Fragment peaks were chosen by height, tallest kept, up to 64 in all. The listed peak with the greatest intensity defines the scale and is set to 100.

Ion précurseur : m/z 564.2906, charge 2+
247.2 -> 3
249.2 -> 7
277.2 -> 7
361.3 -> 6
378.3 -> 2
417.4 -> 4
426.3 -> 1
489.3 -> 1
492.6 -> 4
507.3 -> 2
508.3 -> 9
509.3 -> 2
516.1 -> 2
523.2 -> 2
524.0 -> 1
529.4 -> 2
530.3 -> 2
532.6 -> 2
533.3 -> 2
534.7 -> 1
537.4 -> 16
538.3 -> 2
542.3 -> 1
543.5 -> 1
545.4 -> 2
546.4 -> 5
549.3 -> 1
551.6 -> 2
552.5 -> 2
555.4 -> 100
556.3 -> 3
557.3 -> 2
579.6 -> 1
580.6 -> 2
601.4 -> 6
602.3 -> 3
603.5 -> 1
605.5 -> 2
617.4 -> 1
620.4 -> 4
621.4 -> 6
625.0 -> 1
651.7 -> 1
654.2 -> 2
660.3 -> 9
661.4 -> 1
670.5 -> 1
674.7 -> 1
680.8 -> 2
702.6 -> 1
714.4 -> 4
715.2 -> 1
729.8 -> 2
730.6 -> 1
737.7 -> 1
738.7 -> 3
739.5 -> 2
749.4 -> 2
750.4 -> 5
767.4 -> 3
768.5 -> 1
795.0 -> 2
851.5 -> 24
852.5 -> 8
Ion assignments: 361.3: y3; 508.3: y4; 621.4: y5; 750.4: y6; 851.5: y7; 277.2: b2; 378.3: b3; 507.3: b4; 620.4: b5; 767.4: b6; 249.2: a2; 555.4: prec-H2O++; 509.3: y4 M+1; 768.5: b6 M+1; 852.5: y7 M+1
Plausible peptides:
1. LYTELFGER 0.99
Formula: C52H78N12O16; Monoisotopic mass: 1126.5659 Da; Precursor mass error: +0.7 ppm

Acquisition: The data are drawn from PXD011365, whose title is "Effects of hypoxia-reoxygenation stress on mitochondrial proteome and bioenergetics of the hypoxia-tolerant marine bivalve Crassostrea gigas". The biological material was derived from Magallana gigas. Sample conditions: material: gill mitochondria; extract: phosphoprotein-enriched mitochondrial proteins. Digestion of the proteins employed trypsin. The fragment scans are low resolution (about ±0.5 m/z).